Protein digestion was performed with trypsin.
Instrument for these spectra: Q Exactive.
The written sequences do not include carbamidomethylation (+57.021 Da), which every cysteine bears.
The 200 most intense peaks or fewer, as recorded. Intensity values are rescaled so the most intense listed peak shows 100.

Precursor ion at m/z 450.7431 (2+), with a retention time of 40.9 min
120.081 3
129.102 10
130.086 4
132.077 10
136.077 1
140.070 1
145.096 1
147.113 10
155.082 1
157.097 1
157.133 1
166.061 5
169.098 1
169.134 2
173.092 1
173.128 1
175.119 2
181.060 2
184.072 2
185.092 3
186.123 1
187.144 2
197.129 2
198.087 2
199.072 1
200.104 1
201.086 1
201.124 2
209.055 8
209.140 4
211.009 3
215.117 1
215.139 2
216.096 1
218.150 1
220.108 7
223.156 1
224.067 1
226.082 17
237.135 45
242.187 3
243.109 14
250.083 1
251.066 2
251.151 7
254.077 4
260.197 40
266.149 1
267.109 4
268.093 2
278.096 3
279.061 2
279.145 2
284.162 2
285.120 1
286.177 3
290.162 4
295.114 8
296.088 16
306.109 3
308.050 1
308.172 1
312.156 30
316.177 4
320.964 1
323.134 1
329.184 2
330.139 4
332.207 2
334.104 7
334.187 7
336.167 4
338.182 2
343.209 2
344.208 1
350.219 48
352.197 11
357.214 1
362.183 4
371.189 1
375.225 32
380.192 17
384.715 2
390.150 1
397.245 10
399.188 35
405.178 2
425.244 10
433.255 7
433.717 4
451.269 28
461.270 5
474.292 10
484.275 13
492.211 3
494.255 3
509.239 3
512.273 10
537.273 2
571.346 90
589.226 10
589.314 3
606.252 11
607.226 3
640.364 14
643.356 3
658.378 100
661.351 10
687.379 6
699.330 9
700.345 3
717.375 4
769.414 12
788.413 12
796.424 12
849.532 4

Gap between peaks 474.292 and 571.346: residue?
Gap: 97.054 | Match: proline (P) | Residue mass: 97.053

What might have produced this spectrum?
1. NQSPVDIK | 99%

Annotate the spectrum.
147.113: y1
260.197: y2
375.225: y3
474.292: y4
571.346: y5
286.177: y5++
658.378: y6
243.109: b2
330.139: b3
129.102: y1-H2O
130.086: y1-NH3
242.187: y2-H2O
357.214: y3-H2O
640.364: y6-H2O
769.414: y7-NH3
384.715: y7-H2O++
226.082: b2-NH3
509.239: b5-NH3
215.117: a2
157.097: SP-CO internal
169.134: PV-CO internal
185.092: SP internal
197.129: PV internal
198.087: QS-H2O internal
216.096: QS internal
266.149: SPV-H2O internal
284.162: SPV internal
312.156: PVD internal
399.188: SPVD internal